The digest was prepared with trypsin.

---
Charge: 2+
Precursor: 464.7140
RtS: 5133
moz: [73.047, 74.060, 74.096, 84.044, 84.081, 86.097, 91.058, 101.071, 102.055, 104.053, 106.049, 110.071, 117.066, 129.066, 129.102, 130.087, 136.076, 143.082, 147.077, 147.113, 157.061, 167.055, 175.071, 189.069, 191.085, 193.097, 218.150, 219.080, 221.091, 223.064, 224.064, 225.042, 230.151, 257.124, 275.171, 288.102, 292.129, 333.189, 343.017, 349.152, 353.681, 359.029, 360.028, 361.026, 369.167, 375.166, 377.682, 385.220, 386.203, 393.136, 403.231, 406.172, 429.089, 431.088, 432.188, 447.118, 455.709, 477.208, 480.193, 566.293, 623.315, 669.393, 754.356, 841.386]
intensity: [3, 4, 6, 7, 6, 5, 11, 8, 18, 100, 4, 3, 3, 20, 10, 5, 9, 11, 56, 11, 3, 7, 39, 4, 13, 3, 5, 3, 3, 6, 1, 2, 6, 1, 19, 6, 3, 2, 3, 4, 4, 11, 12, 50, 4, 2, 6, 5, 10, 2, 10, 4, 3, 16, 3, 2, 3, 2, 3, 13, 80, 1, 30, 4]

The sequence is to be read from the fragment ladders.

In neutral form, the 2+ precursor at m/z 464.7140 has a mass of 927.413 Da.

y series | from C-terminus | start H2O + H+ (19.018):
y1 147.113: +128.095 = K
y2 218.150: +71.037 = A
y3 275.171: +57.021 = G
y4 403.231: +128.060 = Q
y5 566.293: +163.062 = Y
y6 623.315: +57.022 = G
y7 754.356: +131.041 = M
y8 841.386: +87.030 = S
The whole peptide (MH+) lies 87.03 above the last y ion, matching S

Record: peptide SSMGYQGAK, matched; mass 927.412 Da, calculated.

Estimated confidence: confident, 99%
Fragment assignments: 84.04: Q-NH3 immonium; 84.08: K-NH3 immonium; 101.07: Q immonium; 104.05: M immonium; 129.07: int GA; 129.10: y1-H2O; 130.09: y1-NH3; 136.08: Y immonium; 147.08: a2; 147.11: y1; 157.06: b2-H2O; 175.07: b2; 189.07: int MG; 191.09: int SM-CO; 193.10: int GY-CO; 218.15: y2; 219.08: int SM; 221.09: int GY; 257.12: int QGA; 275.17: y3; 288.10: b3-H2O; 292.13: int YQ; 349.15: int GYQ; 369.17: y7-NH3++; 377.68: y7++; 385.22: y4-H2O; 386.20: y4-NH3; 403.23: y4; 406.17: int GYQG; 455.71: p-H2O++; 480.19: int MGYQ; 566.29: y5; 623.32: y6; 754.36: y7; 841.39: y8